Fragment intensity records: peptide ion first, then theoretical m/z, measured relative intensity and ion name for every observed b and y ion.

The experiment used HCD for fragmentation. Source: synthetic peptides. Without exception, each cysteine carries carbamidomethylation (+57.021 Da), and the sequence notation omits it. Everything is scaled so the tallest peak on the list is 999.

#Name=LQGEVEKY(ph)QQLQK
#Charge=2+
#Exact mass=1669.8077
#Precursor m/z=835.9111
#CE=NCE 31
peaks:
(715.340, 999) [y11^2+]
(242.150, 699) [b2]
(1429.672, 519) [y11]
(887.402, 390) [y6]
(1015.497, 340) [y7]
(428.214, 330) [b4]
(275.171, 320) [y2]
(1243.608, 300) [y9]
(1155.508, 260) [b9]
(1144.540, 240) [y8]
(1283.567, 230) [b10]
(388.255, 220) [y3]
(147.113, 210) [y1]
(1396.651, 190) [b11]
(299.171, 180) [b3]
(642.287, 160) [b10^2+]
(622.308, 150) [y9^2+]
(516.314, 120) [y4]
(644.373, 120) [y5]
(527.282, 110) [b5]
(698.829, 90) [b11^2+]
(578.258, 80) [b9^2+]
(656.325, 80) [b6]
(572.774, 70) [y8^2+]
(686.829, 70) [y10^2+]
(762.858, 70) [b12^2+]
(1027.450, 70) [b8]
(508.252, 50) [y7^2+]
(779.369, 50) [y12^2+]
(1372.651, 30) [y10]
(1524.709, 20) [b12]

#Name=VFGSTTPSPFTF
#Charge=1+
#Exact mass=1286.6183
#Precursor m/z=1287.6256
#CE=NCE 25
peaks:
(695.340, 999) [y6]
(511.255, 250) [y4]
(796.388, 130) [y7]
(777.378, 120) [b8]
(1122.547, 80) [b11]
(1021.499, 70) [b10]
(1041.489, 70) [y10]
(593.293, 50) [b6]
(897.435, 30) [y8]
(598.287, 20) [y5]
(984.467, 20) [y9]
(1188.557, 20) [y11]

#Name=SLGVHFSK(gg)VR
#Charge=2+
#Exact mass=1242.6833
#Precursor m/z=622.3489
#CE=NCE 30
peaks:
(444.246, 999) [y6^2+]
(750.426, 839) [y5]
(887.485, 829) [y6]
(603.357, 529) [y4]
(522.291, 509) [y8^2+]
(258.145, 490) [b3]
(494.272, 280) [b5]
(1043.574, 220) [y8]
(201.123, 190) [b2]
(175.119, 180) [y1]
(578.833, 120) [y9^2+]
(493.780, 110) [y7^2+]
(641.341, 80) [b6]
(357.213, 70) [b4]
(516.325, 70) [y3]
(274.187, 50) [y2]
(986.553, 40) [y7]
(1069.579, 30) [b9]
(535.293, 20) [b9^2+]
(728.373, 20) [b7]
(970.510, 20) [b8]

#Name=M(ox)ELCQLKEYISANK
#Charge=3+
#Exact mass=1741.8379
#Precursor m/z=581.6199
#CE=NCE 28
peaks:
(733.887, 999) [y12^2+]
(677.345, 756) [y11^2+]
(419.225, 405) [y4]
(824.415, 324) [y7]
(798.409, 297) [y13^2+]
(532.309, 270) [y5]
(277.085, 243) [b2]
(695.372, 216) [y6]
(390.169, 189) [b3]
(476.759, 162) [y8^2+]
(533.301, 135) [y9^2+]
(147.113, 108) [y1]
(261.156, 108) [y2]
(952.510, 108) [y8]
(332.193, 81) [y3]
(524.744, 81) [b8^2+]
(597.330, 81) [y10^2+]
(791.343, 81) [b6]
(606.275, 54) [b9^2+]
(1065.594, 27) [y9]

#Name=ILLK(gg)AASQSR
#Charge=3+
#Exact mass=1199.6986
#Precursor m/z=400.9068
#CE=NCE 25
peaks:
(487.773, 999) [y8^2+]
(619.316, 809) [y6]
(477.242, 589) [y4]
(431.230, 490) [y7^2+]
(548.279, 430) [y5]
(227.175, 380) [b2]
(544.315, 260) [y9^2+]
(390.210, 160) [y3]
(262.151, 110) [y2]
(861.454, 100) [y7]
(239.124, 40) [y4^2+]
(175.119, 30) [y1]
(291.702, 20) [b4^2+]
(340.259, 20) [b3]
(653.434, 20) [b5]
(274.643, 10) [y5^2+]
(582.397, 10) [b4]
(724.472, 10) [b6]